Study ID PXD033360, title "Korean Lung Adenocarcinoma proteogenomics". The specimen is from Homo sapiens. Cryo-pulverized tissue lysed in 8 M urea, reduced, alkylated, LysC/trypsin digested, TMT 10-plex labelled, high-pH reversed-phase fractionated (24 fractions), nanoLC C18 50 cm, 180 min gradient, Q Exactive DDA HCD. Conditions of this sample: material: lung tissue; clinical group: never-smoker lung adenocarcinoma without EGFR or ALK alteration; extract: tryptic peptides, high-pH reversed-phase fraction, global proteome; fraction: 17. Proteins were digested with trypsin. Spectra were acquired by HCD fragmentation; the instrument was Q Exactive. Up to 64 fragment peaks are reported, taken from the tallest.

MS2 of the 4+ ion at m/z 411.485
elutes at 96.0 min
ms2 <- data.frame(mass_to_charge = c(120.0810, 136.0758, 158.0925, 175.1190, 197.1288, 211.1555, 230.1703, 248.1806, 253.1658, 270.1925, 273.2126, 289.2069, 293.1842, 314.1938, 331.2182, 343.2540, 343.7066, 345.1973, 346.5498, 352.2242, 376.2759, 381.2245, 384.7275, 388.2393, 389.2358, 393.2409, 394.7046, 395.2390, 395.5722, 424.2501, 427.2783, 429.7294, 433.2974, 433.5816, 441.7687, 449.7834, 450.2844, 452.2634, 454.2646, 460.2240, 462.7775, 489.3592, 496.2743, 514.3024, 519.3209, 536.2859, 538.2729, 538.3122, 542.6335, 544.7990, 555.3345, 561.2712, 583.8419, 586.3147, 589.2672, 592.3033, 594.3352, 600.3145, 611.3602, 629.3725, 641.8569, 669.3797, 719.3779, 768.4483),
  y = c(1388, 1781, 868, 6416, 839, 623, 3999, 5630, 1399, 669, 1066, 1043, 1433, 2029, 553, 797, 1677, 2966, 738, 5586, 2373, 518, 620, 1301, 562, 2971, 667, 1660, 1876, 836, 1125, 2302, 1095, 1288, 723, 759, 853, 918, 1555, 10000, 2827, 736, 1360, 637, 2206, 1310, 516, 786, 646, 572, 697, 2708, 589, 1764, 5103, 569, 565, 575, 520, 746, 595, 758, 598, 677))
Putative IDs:
* (tmt)-DDELRVNQLRR, high
Molecular formula: C65[13C]4H120N23[15N]O22 | Calculated mass: 1641.9114 Da | Cleavages seen: 9 of 10 | Protein: GDP-Man:Man(3)GlcNAc(2)-PP-Dol alpha-1,2-mannosyltransferase (ALG11, Q2TAA5) | Location: 349-359 | Precursor neutral mass: 1641.911 Da | Order not fixed by the main ion series: L4-R5
Peak labels:
- y1 +R, 175.1190
- y2 +R, 331.2182
- y5^2 +NQL, 343.7066
- y6^2 +V, 393.2409
- y8^3 +LR, 352.2242
- y9^3 +E, 395.2390
- y10^3 +D, 433.5816
- b1 +(tmt)-D, 345.1973
- b2 +D, 460.2240
- b3 +E, 589.2672
- b5^2 +LR, 429.7294
- b7^2 +VN, 536.2859
- b8^2 +Q, 600.3145
- y1-NH3, 158.0925
- y2-NH3, 314.1938
- y3-NH3, 427.2783
- y4-NH3, 555.3345
- y5-NH3, 669.3797
- y6-NH3, 768.4483
- y6-NH3^2, 384.7275
- y7-NH3^2, 462.7775
- y8-NH3^2, 519.3209
- y9-NH3^2, 583.8419
- a3, 561.2712
- LR internal, 270.1925
- intact tag, 230.1703
- y9^3 iso1, 395.5722